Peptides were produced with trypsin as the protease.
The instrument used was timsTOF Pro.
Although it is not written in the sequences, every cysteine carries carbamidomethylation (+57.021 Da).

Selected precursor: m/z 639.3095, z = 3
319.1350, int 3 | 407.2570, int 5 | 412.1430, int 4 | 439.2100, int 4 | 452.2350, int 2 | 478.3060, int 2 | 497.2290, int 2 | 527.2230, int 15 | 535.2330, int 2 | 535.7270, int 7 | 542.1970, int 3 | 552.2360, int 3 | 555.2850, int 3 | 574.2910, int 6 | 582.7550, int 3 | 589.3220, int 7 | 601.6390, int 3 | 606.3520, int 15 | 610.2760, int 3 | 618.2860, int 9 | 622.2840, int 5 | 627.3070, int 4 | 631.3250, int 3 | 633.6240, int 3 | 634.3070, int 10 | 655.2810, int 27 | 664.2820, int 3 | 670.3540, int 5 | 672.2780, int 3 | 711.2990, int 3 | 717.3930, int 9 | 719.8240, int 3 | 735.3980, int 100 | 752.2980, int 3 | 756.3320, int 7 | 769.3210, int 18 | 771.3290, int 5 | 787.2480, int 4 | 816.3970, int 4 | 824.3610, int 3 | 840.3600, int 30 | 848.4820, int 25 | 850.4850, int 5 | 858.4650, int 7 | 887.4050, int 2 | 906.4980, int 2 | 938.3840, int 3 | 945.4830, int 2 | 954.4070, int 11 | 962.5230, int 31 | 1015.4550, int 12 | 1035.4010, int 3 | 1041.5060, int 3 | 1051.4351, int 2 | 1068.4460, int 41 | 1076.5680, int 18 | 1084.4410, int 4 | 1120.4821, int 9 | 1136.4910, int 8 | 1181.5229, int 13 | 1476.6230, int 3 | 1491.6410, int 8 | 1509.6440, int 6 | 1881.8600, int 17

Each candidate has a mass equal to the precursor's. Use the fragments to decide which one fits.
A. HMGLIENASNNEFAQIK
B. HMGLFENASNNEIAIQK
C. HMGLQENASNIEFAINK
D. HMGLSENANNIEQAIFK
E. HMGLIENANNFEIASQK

Option D. How many b and y ions does each candidate match? 4 for A, 1 for B, 1 for C, 15 for D and 1 for E.

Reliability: 0.99
Explained peaks:
- 319.14: b6-H2O++
- 407.26: y3+
- 439.21: b4+
- 478.31: y4+
- 582.76: b11-NH3++
- 589.32: y5-NH3+
- 606.35: y5+
- 631.33: y11++
- 655.28: b6+
- 711.30: b13-NH3++
- 717.39: y6-H2O+
- 719.82: b13++
- 735.40: y6+
- 752.30: b7-NH3+
- 769.32: b7+
- 840.36: b8+
- 848.48: y7+
- 945.48: y8-NH3+
- 954.41: b9+
- 962.52: y8+
- 1051.44: b10-NH3+
- 1068.45: b10+
- 1076.57: y9+
- 1181.52: b11+
- 1491.64: b14-H2O+
- 1509.64: b14+